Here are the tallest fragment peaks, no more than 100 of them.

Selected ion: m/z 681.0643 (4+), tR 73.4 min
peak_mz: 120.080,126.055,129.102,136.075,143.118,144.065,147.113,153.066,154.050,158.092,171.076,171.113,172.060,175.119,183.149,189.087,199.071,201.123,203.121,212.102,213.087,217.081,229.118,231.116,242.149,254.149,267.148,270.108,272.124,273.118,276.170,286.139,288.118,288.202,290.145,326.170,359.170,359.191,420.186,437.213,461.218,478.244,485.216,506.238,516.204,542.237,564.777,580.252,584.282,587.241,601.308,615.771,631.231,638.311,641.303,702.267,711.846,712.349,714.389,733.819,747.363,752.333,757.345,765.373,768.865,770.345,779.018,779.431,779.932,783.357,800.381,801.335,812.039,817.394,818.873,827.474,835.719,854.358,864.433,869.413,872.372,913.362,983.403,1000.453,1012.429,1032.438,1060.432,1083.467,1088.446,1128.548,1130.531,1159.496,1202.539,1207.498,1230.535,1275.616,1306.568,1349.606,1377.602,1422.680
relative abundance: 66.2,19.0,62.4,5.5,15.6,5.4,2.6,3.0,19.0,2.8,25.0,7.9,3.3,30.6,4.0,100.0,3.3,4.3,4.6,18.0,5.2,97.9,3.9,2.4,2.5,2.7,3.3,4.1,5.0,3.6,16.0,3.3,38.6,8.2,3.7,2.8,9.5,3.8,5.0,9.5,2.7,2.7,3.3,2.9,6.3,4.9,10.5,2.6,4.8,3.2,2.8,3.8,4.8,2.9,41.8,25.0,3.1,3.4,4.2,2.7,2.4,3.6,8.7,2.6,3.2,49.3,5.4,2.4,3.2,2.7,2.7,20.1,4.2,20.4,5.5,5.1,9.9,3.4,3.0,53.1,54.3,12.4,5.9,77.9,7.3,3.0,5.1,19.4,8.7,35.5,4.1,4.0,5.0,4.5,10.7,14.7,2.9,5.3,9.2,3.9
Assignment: SEAVADREDDPNFFKMVEGFFDR
Probability: 0.99
PTMs: none
Formula: C120H173N31O40S
Calculated mass: 2720.2177 Da
Mass error: +3.8 ppm
Cleavages seen: 16 of 22
Stretches of unproven order: S1-E2, A5-D10
Assigned peaks: y1 (175.119), y2 (290.145), y3 (437.213), y4 (584.282), y5 (641.303), y6 (770.345), y7 (869.413), y8 (1000.453), y9 (1128.548), y9^2 (564.777), y10 (1275.616), y10^2 (638.311), y11 (1422.680), y11^2 (711.846), y12^2 (768.865), y13^2 (817.394), y19^3 (779.018), y20^3 (812.039), y21^3 (835.719), b2 (217.081), b3 (288.118), b10 (1088.446), y1-NH3 (158.092), y2-NH3 (273.118), y3-NH3 (420.186), y6-H2O (752.333), b2-H2O (199.071), b3-H2O (270.108), a2 (189.087), int AV-CO (143.118), int AV (171.113), int VE-CO (201.123), int MV-CO (203.121), int PN (212.102), int DP (213.087), int VE (229.118), int MV (231.116), int AVA (242.149), int FK (276.170), int VAD (286.139), int PNF (359.170), int PNFF (506.238), int DRED (516.204), int PNFFKM (765.373), immonium F (120.080), y11^2 isotope (712.349)

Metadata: Sample from Homo sapiens. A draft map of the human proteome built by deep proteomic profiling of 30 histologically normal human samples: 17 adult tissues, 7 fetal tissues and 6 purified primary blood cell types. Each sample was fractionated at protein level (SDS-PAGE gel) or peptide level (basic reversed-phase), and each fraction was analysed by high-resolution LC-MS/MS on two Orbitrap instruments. Fragmented by HCD.